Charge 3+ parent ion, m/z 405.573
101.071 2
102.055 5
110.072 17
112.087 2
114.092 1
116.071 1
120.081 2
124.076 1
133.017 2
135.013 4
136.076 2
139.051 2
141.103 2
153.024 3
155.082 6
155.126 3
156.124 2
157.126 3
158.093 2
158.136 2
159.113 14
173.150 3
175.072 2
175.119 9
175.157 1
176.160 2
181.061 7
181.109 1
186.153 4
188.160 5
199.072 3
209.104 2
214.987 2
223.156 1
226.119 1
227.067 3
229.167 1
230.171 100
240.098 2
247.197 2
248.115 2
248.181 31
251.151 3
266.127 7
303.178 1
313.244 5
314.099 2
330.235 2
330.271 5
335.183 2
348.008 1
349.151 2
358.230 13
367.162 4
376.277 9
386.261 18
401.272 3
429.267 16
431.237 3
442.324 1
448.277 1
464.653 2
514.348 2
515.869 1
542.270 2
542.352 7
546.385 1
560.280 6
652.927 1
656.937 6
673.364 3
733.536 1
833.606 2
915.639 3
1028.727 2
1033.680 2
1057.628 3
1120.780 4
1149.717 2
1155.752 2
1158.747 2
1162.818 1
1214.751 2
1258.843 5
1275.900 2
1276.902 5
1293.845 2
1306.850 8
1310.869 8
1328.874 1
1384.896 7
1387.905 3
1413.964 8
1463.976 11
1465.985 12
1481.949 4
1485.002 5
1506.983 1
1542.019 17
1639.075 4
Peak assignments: 101.071 is immonium Q, 102.055 is immonium E, 112.087 is immonium R-NH3, 158.093 is y(1)-NH3, 175.119 is y(1), 230.171 is whole tag, 303.178 is y(2), 330.235 is a(1), 358.230 is b(1), 401.272 is a(2), 429.267 is b(2), 431.237 is y(3), 542.270 is y(4)-H2O, 542.352 is b(3), 560.280 is y(4), 673.364 is y(5)
Proposed peptide: (+229.16)-QALLEQQR
Conf.: 90%
Mods: a TMT 6/10/11-plex tag on the N-terminus
Chemical formula: C49[13C]4H92N15[15N]O16
Theoretical neutral mass: 1213.6982 Da
Organism: Homo sapiens
Observed mass: 1213.697 Da
Order not shown by the fragments: none

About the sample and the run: Sampled organism(s): Homo sapiens. Recorded for this sample: strain: iPSC line with NKX2-1 GFP and SFTPC tdTomato reporters; material: iPSC-derived alveolar epithelial type 2 cells; genotype: doxycycline-inducible KRAS G12D in AAVS1; extract: whole proteome; tmt mix: doxycycline vs vehicle. The enzyme used for digestion was trypsin. The mass spectrometer was Q Exactive HF-X. The peak lists were processed by MaxQuant, which moves fragments of known charge to their 1+ m/z.